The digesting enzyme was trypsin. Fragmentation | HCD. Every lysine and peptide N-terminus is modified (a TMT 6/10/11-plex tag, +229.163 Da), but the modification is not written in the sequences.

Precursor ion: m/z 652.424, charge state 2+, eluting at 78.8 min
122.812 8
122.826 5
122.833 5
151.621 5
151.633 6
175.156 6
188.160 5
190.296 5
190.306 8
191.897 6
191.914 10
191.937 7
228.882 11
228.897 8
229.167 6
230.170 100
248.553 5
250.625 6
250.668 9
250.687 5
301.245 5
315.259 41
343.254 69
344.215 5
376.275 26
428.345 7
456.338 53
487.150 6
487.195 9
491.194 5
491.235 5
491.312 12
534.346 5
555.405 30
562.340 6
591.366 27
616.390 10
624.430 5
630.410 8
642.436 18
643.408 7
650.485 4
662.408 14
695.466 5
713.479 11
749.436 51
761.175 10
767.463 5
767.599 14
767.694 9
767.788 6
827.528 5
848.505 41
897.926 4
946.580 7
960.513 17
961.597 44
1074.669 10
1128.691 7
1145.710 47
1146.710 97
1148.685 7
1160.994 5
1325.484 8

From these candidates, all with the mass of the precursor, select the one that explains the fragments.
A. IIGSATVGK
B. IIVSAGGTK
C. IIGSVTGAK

The answer is IIVSAGGTK, option B. Looking at matched b and y ions, we get 5 for A, 13 for B and 5 for C.

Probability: 99%
Marked peaks: 230.170: tag ion | 315.259: a1 | 343.254: b1 | 376.275: y1 | 428.345: a2 | 456.338: b2 | 534.346: y3 | 555.405: b3 | 591.366: y4 | 624.430: b4-H2O | 642.436: b4 | 662.408: y5 | 695.466: b5-H2O | 713.479: b5 | 749.436: y6 | 827.528: b7 | 848.505: y7 | 961.597: y8